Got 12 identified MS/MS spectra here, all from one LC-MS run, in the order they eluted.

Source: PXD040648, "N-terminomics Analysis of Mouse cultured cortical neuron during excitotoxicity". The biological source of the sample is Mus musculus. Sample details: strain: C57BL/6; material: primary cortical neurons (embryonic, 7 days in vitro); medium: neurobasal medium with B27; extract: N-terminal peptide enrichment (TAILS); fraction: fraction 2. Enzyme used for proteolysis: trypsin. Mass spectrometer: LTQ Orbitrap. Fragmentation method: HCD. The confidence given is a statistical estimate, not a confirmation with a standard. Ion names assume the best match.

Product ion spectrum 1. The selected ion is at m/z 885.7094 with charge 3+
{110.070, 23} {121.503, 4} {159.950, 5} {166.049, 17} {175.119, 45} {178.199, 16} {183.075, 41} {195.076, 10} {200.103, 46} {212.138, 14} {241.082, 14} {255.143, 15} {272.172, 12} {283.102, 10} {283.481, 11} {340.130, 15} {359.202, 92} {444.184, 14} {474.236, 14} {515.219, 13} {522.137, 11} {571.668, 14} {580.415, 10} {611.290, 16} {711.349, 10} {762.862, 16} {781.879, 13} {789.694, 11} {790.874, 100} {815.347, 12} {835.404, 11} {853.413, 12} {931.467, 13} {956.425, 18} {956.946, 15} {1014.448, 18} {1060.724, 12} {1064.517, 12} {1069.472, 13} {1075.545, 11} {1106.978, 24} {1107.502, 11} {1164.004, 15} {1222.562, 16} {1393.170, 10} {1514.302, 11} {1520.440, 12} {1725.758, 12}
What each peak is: 175.119 (y1), 272.172 (y2), 359.202 (y3), 474.236 (y4), 611.290 (y5), 853.413 (y7), 790.874 (y15 2+), 956.425 (y18 2+), 1164.004 (y22 2+), 200.103 (b2), 255.143 (y2-NH3), 835.404 (y7-H2O), 781.879 (y15-H2O 2+), 183.075 (b2-NH3), 110.070 (H immonium)
Peptide call: AQEDGQDSEDGPRGGSSEELHDSPR
Conf.: 90%

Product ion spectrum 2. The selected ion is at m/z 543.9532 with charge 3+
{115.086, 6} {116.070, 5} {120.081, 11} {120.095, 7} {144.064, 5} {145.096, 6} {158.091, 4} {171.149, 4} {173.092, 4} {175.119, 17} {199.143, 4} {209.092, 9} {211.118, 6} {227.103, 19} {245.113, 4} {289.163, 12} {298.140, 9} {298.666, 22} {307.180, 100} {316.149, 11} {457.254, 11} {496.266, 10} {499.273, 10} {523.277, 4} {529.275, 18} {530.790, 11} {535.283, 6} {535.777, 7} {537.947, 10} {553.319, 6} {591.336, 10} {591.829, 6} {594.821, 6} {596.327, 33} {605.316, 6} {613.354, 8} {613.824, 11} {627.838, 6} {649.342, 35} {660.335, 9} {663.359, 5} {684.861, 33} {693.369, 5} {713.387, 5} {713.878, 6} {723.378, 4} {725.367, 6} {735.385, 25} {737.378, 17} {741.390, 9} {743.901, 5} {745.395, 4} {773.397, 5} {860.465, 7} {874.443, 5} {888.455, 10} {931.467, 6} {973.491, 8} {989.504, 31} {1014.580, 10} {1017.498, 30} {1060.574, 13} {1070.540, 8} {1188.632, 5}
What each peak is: 175.119 (y1), 289.163 (y3), 613.354 (y6), 307.180 (y6 2+), 693.369 (y13 2+), 743.901 (y14 2+), 496.266 (y14 3+), 144.064 (b1), 245.113 (b2), 316.149 (b3), 741.390 (b7), 888.455 (b8), 1017.498 (b9), 158.091 (y1-NH3), 499.273 (y5-NH3), 596.327 (y6-NH3), 298.666 (y6-NH3 2+), 725.367 (y7-NH3), 973.491 (y9-NH3), 1070.540 (y10-NH3), 535.283 (y10-H2O 2+), 535.777 (y10-NH3 2+), 613.824 (y11-NH3 2+), 649.342 (y12-NH3 2+), 684.861 (y13-NH3 2+), 735.385 (y14-NH3 2+), 227.103 (b2-H2O), 298.140 (b3-H2O), 723.378 (b7-H2O), 116.070 (a1), 860.465 (a8), 989.504 (a9), 537.947 (p-H2O 3+), 145.096 (internal-TA-CO), 173.092 (internal-TA), 120.081 (F immonium)
Peptide call: (ac)-TTAARPTFEPARGGR
Conf.: 99%

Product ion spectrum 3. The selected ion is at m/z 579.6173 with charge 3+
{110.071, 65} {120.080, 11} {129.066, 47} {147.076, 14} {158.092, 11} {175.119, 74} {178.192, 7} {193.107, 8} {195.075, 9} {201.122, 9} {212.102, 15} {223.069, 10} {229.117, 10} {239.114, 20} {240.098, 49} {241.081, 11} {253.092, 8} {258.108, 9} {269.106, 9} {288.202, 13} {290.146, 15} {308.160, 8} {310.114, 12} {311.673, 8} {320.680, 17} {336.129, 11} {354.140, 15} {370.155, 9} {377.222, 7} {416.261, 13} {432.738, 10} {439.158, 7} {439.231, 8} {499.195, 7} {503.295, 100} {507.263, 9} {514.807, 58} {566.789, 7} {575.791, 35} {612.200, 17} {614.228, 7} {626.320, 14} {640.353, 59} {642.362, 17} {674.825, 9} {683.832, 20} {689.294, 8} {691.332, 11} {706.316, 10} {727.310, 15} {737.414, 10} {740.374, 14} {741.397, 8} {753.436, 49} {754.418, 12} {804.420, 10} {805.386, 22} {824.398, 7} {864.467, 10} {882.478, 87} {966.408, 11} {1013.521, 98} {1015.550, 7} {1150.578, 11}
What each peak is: 175.119 (y1), 288.202 (y2), 416.261 (y3), 503.295 (y4), 640.353 (y5), 320.680 (y5 2+), 753.436 (y6), 377.222 (y6 2+), 882.478 (y7), 1013.521 (y8), 507.263 (y8 2+), 1150.578 (y9), 575.791 (y9 2+), 626.320 (y10 2+), 683.832 (y11 2+), 740.374 (y12 2+), 258.108 (b2), 158.092 (y1-NH3), 311.673 (y5-H2O 2+), 864.467 (y7-H2O), 432.738 (y7-H2O 2+), 566.789 (y9-H2O 2+), 674.825 (y11-H2O 2+), 240.098 (b2-H2O), 241.081 (b2-NH3), 706.316 (b6-H2O), 966.408 (b8-H2O), 201.122 (internal-LD-CO), 229.117 (internal-LD), 239.114 (internal-TH), 269.106 (internal-HM), 336.129 (internal-DTH-H2O), 354.140 (internal-DTH), 370.155 (internal-THM), 499.195 (internal-THME), 110.071 (H immonium)
Peptide call: EQLDTHMELHSQLR
Conf.: 99%

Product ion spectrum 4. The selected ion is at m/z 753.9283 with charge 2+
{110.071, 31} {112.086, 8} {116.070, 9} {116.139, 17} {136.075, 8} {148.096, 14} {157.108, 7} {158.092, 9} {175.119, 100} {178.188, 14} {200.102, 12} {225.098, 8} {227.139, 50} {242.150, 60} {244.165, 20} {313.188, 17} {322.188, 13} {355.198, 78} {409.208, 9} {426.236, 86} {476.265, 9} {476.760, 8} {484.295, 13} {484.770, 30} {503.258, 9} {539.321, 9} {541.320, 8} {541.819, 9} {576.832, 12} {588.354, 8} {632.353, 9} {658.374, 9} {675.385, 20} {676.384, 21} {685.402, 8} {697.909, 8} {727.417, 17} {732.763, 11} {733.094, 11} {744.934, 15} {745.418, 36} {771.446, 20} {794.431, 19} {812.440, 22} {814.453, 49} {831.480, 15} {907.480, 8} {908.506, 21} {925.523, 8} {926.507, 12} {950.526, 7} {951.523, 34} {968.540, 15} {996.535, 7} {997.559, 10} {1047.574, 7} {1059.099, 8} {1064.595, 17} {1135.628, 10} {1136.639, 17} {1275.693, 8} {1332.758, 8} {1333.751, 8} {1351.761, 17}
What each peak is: 175.119 (y1), 831.480 (y8), 968.540 (y9), 484.770 (y9 2+), 541.320 (y10 2+), 576.832 (y11 2+), 227.139 (b2), 355.198 (b3), 426.236 (b4), 539.321 (b5), 676.384 (b6), 907.480 (b9), 1332.758 (b13), 157.108 (y1-H2O), 158.092 (y1-NH3), 484.295 (y4-NH3), 727.417 (y7-NH3), 814.453 (y8-NH3), 950.526 (y9-H2O), 951.523 (y9-NH3), 476.265 (y9-NH3 2+), 1064.595 (y10-NH3), 1135.628 (y11-NH3), 632.353 (y12-NH3 2+), 409.208 (b4-NH3), 658.374 (b6-H2O), 744.934 (p-H2O 2+), 745.418 (p-NH3 2+), 200.102 (internal-QA), 225.098 (internal-HS), 242.150 (internal-LQ), 313.188 (internal-LQA), 322.188 (internal-ALH), 110.071 (H immonium), 112.086 (R-NH3 immonium), 541.819 (y10 2+ isotope), 1333.751 (b13 isotope)
Peptide call: (ac)-ALQALHSSGVGLRR
Conf.: 99%

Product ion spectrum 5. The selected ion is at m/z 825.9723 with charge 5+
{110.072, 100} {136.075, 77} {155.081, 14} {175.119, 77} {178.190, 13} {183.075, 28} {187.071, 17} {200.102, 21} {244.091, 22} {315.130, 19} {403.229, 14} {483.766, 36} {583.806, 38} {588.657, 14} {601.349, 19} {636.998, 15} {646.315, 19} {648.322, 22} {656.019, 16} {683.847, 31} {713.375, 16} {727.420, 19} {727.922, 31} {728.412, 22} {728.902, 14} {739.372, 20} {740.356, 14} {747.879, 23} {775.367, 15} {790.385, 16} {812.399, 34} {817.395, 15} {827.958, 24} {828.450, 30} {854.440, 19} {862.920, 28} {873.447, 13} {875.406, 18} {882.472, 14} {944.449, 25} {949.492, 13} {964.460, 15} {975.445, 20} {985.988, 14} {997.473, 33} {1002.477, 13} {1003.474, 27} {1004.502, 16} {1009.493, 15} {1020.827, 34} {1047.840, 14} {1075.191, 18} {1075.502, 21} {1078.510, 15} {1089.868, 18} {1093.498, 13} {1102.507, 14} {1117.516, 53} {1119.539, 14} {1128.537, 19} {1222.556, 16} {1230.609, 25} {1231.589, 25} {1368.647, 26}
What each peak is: 175.119 (y1), 601.349 (y5), 483.766 (y8 2+), 583.806 (y10 2+), 648.322 (y11 2+), 683.847 (y12 2+), 747.879 (y13 2+), 812.399 (y14 2+), 862.920 (y15 2+), 944.449 (y16 2+), 1020.827 (y26 3+), 1075.191 (y27 3+), 200.102 (b2), 315.130 (b3), 713.375 (y6-NH3), 949.492 (y8-NH3), 739.372 (y13-NH3 2+), 183.075 (b2-NH3), 187.071 (internal-DA), 244.091 (internal-QD), 110.072 (H immonium), 136.075 (Y immonium)
Peptide call: AQDADDESAYAVQYRPEAEEYTEQAEAEHVEAAQRR
Conf.: 90%

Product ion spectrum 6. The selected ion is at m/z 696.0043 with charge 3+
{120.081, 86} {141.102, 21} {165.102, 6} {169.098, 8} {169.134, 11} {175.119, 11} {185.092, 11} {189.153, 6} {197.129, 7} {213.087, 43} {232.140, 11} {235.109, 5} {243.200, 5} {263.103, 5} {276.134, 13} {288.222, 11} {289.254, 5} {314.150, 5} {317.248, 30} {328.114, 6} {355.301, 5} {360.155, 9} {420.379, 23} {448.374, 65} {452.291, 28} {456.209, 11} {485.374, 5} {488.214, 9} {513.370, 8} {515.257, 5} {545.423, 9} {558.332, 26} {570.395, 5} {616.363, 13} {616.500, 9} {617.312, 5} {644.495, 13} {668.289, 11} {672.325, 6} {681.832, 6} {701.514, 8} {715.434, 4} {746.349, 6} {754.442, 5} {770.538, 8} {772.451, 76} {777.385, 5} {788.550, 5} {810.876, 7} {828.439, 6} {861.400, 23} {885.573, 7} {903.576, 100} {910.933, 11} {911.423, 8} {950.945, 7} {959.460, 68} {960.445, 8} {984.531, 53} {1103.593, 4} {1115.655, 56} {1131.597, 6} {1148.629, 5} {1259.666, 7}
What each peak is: 175.119 (y1), 232.140 (y2), 515.257 (y5), 777.385 (y7), 617.312 (y10 2+), 681.832 (y11 2+), 746.349 (y12 2+), 810.876 (y13 2+), 861.400 (y14 2+), 910.933 (y15 2+), 959.460 (y16 2+), 672.325 (y17 3+), 169.098 (b2), 950.945 (y16-NH3 2+), 141.102 (a2)
Peptide call: APPVTEEEWNRYVGPEGR
Conf.: 99%

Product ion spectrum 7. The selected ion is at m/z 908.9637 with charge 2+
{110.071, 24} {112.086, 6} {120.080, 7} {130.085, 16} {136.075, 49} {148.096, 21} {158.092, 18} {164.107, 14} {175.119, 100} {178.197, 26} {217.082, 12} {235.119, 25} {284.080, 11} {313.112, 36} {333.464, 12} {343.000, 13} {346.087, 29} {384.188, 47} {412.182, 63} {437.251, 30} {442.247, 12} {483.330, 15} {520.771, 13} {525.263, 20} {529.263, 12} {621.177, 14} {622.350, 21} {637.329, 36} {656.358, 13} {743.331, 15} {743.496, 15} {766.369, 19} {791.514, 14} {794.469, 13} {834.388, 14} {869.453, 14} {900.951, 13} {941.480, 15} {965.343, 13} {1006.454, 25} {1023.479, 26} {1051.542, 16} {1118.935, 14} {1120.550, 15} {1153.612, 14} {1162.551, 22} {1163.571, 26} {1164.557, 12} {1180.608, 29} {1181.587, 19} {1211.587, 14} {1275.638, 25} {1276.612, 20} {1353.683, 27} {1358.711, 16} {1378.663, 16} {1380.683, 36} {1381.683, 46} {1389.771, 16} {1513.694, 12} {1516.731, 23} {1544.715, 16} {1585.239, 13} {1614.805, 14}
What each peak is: 175.119 (y1), 437.251 (y3), 637.329 (y5), 766.369 (y6), 1023.479 (y8), 313.112 (b4), 412.182 (b5), 525.263 (b6), 1051.542 (b10), 1180.608 (b11), 1380.683 (b13), 158.092 (y1-NH3), 1006.454 (y8-NH3), 1162.551 (y9-NH3), 1275.638 (y10-NH3), 1163.571 (b11-NH3), 384.188 (a5), 112.086 (R-NH3 immonium), 136.075 (Y immonium), 1381.683 (b13 isotope)
Peptide call: (pyro)-QGSGVILRQEEAEYVR
Conf.: 99%

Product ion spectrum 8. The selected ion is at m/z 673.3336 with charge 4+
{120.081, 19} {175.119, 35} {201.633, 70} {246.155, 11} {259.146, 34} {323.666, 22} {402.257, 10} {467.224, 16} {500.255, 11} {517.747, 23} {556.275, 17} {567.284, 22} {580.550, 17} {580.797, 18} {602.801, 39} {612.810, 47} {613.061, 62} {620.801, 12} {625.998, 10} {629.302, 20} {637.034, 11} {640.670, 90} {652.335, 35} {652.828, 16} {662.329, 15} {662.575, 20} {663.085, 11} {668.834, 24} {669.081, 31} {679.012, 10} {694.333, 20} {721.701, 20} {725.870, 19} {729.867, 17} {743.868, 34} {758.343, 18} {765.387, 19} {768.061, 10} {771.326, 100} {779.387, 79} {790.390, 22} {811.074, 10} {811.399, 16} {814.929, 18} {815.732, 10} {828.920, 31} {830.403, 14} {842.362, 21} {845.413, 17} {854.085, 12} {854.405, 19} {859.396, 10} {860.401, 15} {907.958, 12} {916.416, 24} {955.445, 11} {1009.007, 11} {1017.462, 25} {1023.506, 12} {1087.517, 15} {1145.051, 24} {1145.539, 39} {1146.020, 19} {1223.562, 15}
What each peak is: 175.119 (y1), 246.155 (y2), 402.257 (y3), 201.633 (y3 2+), 259.146 (y4 2+), 323.666 (y5 2+), 467.224 (y8 2+), 517.747 (y9 2+), 567.284 (y10 2+), 602.801 (y11 2+), 652.335 (y12 2+), 725.870 (y13 2+), 790.390 (y14 2+), 640.670 (y17 3+), 679.012 (y18 3+), 721.701 (y19 3+), 580.550 (y20 4+), 612.810 (y21 4+), 771.326 (b6), 842.362 (b7), 955.445 (b8), 556.275 (b9 2+), 620.801 (b10 2+), 694.333 (b11 2+), 743.868 (b12 2+), 779.387 (b13 2+), 828.920 (b14 2+), 907.958 (b16 2+), 1087.517 (b19 2+), 815.732 (b21 3+), 500.255 (y4-NH3), 629.302 (y5-NH3), 758.343 (y6-NH3), 859.396 (y7-NH3), 916.416 (y8-NH3), 1017.462 (y9-NH3), 1009.007 (y18-H2O 2+), 1223.562 (b10-NH3), 668.834 (p-H2O 4+), 669.081 (p-NH3 4+), 120.081 (F immonium), 580.797 (y20 4+ isotope), 613.061 (y21 4+ isotope)
Peptide call: (ac)-AEERQDALREFVAVTGTEEDRAR
Conf.: 99%

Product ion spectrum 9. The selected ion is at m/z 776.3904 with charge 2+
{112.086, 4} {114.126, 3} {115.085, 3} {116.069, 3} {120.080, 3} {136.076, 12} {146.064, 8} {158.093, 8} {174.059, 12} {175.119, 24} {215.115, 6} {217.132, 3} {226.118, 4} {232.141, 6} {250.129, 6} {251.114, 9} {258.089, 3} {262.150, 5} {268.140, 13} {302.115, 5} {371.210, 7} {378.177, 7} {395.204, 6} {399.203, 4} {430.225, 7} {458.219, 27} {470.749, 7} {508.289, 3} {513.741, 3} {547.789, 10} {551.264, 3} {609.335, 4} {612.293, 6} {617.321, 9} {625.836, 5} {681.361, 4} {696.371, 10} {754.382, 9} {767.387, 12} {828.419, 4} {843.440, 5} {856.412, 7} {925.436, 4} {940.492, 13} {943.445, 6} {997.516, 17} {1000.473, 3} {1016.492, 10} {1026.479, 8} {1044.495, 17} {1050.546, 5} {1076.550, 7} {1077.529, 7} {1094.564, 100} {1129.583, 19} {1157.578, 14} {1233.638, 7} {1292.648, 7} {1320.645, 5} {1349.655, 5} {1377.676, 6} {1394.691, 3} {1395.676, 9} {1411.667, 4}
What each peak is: 175.119 (y1), 232.141 (y2), 395.204 (y3), 508.289 (y4), 609.335 (y5), 696.371 (y6), 843.440 (y7), 940.492 (y8), 470.749 (y8 2+), 997.516 (y9), 1094.564 (y10), 547.789 (y10 2+), 625.836 (y11 2+), 174.059 (b1), 302.115 (b2), 458.219 (b3), 612.293 (b5), 856.412 (b7), 943.445 (b8), 1044.495 (b9), 1157.578 (b10), 1320.645 (b11), 1377.676 (b12), 158.093 (y1-NH3), 215.115 (y2-NH3), 378.177 (y3-NH3), 1076.550 (y10-H2O), 1077.529 (y10-NH3), 1233.638 (y11-NH3), 617.321 (y11-NH3 2+), 925.436 (b8-H2O), 1026.479 (b9-H2O), 513.741 (b9-H2O 2+), 146.064 (a1), 430.225 (a3), 828.419 (a7), 1129.583 (a10), 1292.648 (a11), 767.387 (p-H2O 2+), 399.203 (internal-PGPF), 112.086 (R-NH3 immonium), 120.080 (F immonium), 136.076 (Y immonium)
Peptide call: (ac)-MQRPGPFSTLYGR
Conf.: 99%

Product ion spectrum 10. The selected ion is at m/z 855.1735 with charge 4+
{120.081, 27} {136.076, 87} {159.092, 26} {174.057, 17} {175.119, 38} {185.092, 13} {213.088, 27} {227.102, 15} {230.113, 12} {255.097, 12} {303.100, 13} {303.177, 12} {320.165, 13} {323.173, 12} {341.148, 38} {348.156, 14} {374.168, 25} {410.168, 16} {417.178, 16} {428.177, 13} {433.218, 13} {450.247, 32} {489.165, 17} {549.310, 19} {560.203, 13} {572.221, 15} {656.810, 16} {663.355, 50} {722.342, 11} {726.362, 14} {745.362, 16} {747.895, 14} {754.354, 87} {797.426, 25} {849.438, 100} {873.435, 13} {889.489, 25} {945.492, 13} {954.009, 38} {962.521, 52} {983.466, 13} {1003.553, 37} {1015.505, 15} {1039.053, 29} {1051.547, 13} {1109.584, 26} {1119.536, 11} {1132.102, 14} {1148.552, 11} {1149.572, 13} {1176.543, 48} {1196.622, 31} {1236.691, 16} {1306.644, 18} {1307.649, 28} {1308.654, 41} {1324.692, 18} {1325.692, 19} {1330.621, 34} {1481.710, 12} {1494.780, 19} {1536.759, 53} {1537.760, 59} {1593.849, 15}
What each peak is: 175.119 (y1), 303.177 (y2), 450.247 (y3), 549.310 (y4), 663.355 (y5), 849.438 (y6), 962.521 (y7), 1109.584 (y8), 1196.622 (y9), 1324.692 (y10), 1536.759 (y12), 185.092 (b2), 348.156 (b3), 754.354 (b6), 1119.536 (b11), 1176.543 (b12), 1330.621 (b14), 433.218 (y3-NH3), 945.492 (y7-NH3), 1307.649 (y10-NH3), 417.178 (b4-H2O), 656.810 (b14-H2O 2+), 320.165 (a3), 726.362 (a6), 1148.552 (a12), 213.088 (internal-PD), 323.173 (internal-PGPA), 341.148 (internal-PDQ), 428.177 (internal-PDQS), 120.081 (F immonium), 136.076 (Y immonium), 159.092 (W immonium), 1308.654 (y10-NH3 isotope), 1325.692 (y10 isotope), 1537.760 (y12 isotope)
Peptide call: (ac)-AAYSYRPGPGGGPGPAAGAALPDQSFLWNVFQR
Conf.: 99%

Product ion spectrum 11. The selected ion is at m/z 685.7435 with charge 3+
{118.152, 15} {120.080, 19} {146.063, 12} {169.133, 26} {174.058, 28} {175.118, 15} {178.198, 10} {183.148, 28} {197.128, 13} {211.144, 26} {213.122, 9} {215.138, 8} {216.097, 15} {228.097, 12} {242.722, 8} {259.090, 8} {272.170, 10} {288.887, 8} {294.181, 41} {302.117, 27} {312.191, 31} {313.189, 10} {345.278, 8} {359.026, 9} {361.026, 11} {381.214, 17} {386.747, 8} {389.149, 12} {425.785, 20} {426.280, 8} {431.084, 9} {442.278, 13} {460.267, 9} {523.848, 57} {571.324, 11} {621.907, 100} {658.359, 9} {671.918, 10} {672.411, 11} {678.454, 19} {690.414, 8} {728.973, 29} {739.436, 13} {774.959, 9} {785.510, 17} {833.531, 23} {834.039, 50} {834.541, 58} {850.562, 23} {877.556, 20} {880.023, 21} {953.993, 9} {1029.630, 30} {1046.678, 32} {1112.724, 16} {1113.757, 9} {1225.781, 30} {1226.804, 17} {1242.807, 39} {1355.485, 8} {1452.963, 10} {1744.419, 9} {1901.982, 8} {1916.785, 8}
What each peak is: 175.118 (y1), 272.170 (y2), 850.562 (y7), 425.785 (y7 2+), 1046.678 (y9), 523.848 (y9 2+), 1242.807 (y11), 621.907 (y11 2+), 678.454 (y12 2+), 728.973 (y13 2+), 785.510 (y14 2+), 834.039 (y15 2+), 877.556 (y16 2+), 174.058 (b1), 302.117 (b2), 389.149 (b3), 833.531 (y7-NH3), 1225.781 (y11-NH3), 146.063 (a1), 169.133 (internal-PV-CO), 183.148 (internal-PL-CO), 197.128 (internal-PV), 211.144 (internal-PL), 215.138 (internal-LT), 216.097 (internal-QS), 294.181 (internal-PVP), 312.191 (internal-PLT), 834.541 (y15 2+ isotope)
Peptide call: (ac)-MQSPLTIPVPVPVLRLPR
Conf.: 99%

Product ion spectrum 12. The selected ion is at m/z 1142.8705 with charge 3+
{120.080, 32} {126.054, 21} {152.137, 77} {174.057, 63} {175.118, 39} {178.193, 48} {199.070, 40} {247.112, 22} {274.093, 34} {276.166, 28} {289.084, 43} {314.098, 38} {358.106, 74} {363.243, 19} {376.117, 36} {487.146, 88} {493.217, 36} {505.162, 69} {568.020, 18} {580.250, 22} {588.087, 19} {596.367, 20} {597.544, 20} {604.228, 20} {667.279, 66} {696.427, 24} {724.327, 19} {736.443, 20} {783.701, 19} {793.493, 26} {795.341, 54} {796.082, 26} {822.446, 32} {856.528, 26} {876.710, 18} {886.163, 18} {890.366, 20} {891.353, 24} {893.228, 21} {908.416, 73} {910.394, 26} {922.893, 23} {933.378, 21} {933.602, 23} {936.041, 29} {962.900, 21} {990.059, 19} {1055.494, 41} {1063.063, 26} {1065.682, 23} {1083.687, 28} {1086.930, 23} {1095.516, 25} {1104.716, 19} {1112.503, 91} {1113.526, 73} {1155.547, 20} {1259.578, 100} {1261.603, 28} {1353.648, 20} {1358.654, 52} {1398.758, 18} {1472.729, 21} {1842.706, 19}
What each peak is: 175.118 (y1), 276.166 (y2), 493.217 (y4), 247.112 (y4 2+), 580.250 (y5), 667.279 (y6), 795.341 (y7), 908.416 (y8), 1055.494 (y9), 1112.503 (y10), 1259.578 (y11), 1358.654 (y12), 174.057 (b1), 289.084 (b2), 376.117 (b3), 505.162 (b4), 604.228 (b5), 358.106 (b3-H2O), 487.146 (b4-H2O), 120.080 (F immonium)
Peptide call: (ac)-MDSEVSNGSGLGAEHITDLLVFGFLQSSGC(cam)TR
Conf.: 99%